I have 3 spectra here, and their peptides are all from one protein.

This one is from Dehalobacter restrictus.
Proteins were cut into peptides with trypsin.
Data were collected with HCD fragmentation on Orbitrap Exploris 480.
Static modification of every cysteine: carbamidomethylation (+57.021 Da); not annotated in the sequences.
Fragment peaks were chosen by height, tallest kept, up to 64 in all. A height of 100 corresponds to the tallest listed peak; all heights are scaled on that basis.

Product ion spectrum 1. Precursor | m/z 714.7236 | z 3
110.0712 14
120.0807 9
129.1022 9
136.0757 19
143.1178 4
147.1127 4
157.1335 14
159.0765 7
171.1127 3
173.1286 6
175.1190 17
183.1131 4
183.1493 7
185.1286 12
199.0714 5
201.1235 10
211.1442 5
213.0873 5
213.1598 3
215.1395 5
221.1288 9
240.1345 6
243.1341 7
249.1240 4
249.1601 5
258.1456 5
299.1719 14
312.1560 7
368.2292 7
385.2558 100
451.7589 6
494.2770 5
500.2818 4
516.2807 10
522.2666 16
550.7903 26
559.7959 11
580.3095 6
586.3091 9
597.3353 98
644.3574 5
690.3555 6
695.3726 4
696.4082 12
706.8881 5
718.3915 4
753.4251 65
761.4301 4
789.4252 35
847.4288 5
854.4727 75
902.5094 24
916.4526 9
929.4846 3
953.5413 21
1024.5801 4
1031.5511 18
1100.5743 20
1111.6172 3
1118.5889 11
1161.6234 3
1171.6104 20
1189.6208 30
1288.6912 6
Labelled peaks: 385.2558 y3, 597.3353 y5, 854.4727 y8, 753.4251 y7, 789.4252 b8, 1189.6208 b12, 550.7903 b11-H2O++, 902.5094 b9, 953.5413 y9, 1171.6104 b12-H2O, 1100.5743 b11-H2O, 1031.5511 b10, 175.1190 y1, 522.2666 b5, 157.1335 a2, 299.1719 y5++, 110.0712 Imm-H, 185.1286 b2, 696.4082 y6, 559.7959 b11++, 1118.5889 b11, 516.2807 b10++, 201.1235 int. VT, 586.3091 b12-H2O++, 312.1560 int. VPD, 368.2292 y3-NH3, 243.1341 int. LE, 159.0765 int. SA, 183.1493 int. PI-CO, 1288.6912 b13, 580.3095 y5-NH3, 173.1286 int. VT-CO, 451.7589 b9++, 690.3555 b7, 240.1345 int. SAV-H2O, 258.1456 int. SAV, 215.1395 int. LE-CO, 211.1442 int. PI, 213.0873 int. PD, 1024.5801 y10, 143.1178 int. AV-CO, 761.4301 a8, 500.2818 y4, 718.3915 y14-NH3++, 695.3726 b14++, 183.1131 int. VT-H2O, 1111.6172 y11, 171.1127 int. AV, 213.1598 int. VL, 1161.6234 a12
Peptide candidates: {"ALAEHPAVLESAVTGVPDPIR": "firm"}

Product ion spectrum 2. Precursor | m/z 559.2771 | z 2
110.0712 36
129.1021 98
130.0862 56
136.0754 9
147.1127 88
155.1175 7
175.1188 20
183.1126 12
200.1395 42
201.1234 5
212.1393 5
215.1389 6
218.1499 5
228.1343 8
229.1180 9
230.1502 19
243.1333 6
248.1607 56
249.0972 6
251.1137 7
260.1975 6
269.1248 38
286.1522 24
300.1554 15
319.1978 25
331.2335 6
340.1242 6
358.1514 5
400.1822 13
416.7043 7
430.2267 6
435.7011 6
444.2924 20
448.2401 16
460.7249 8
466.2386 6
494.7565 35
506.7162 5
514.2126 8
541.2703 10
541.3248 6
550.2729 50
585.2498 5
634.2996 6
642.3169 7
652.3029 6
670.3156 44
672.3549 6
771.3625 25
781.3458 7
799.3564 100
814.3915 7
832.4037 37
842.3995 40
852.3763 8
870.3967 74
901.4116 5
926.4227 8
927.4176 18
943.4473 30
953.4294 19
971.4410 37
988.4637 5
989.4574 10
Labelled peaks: 799.3564 b7, 129.1021 y1-H2O, 147.1127 y1, 870.3967 b8, 248.1607 y2, 130.0862 y1-NH3, 550.2729 p-H2O++, 670.3156 b6, 842.3995 a8, 269.1248 b2-NH3, 832.4037 y8, 971.4410 b9, 494.7565 y9++, 943.4473 a9, 319.1978 y3, 771.3625 a7, 286.1522 b2, 953.4294 b9-H2O, 230.1502 y2-H2O, 448.2401 y4, 400.1822 b7++, 541.2703 b5, 514.2126 int. PTGEE, 852.3763 b8-H2O, 416.7043 y8++, 642.3169 a6, 781.3458 b7-H2O, 814.3915 y8-H2O, 634.2996 y6, 652.3029 b6-H2O, 430.2267 y4-H2O, 435.7011 b8++, 466.2386 b4-H2O, 585.2498 int. PTGEEA
Peptide candidates: {"ERPTGEEATK": "firm"}

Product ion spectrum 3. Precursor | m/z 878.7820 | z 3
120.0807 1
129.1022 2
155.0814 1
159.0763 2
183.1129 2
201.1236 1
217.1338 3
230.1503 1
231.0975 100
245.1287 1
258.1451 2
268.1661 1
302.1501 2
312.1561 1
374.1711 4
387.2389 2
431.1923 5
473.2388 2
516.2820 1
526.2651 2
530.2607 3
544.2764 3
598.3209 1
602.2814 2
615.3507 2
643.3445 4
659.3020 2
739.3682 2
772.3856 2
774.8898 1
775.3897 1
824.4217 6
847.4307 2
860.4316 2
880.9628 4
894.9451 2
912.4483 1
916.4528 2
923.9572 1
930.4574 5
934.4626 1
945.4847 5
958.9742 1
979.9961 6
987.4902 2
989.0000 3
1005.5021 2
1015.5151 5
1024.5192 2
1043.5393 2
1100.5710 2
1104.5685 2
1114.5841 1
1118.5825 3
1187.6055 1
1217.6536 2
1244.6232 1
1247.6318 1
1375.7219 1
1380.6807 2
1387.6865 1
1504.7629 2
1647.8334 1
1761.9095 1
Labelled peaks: 231.0975 y2, 824.4217 b16++, 979.9961 b19-H2O++, 1015.5151 b20-H2O++, 930.4574 b9, 945.4847 b18++, 431.1923 int. GPFE, 374.1711 int. PFE, 880.9628 b17++, 643.3445 b6, 544.2764 b5, 217.1338 int. PF-CO, 989.0000 b19++, 772.3856 b7, 1380.6807 b13, 1043.5393 b10, 473.2388 int. PFEV, 987.4902 y10, 302.1501 int. GPF, 739.3682 b14++, 1024.5192 b20++, 526.2651 b5-H2O, 258.1451 int. SAV, 159.0763 int. SA, 183.1129 int. VT-H2O, 615.3507 a6, 602.2814 int. PFEVE, 245.1287 int. PF, 775.3897 b15++ 13C, 268.1661 b3, 912.4483 b9-H2O, 1647.8334 b16, 120.0807 Imm-F, 516.2820 a5, 201.1236 int. VT, 155.0814 int. GP, 312.1561 y3-H2O, 1114.5841 b11, 774.8898 b15++
Peptide candidates: {"IGPFEVESALAEHPAVLESAVTGVPD": "firm"}

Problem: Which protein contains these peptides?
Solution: AMP-binding protein (GQ588_09185, A0A857DHM1).

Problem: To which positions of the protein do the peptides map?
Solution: ERPTGEEATK (192-201), IGPFEVESALAEHPAVLESAVTGVPD (466-491), ALAEHPAVLESAVTGVPDPIR (474-494).

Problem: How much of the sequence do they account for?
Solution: Coverage = 39/562 residues = 7%.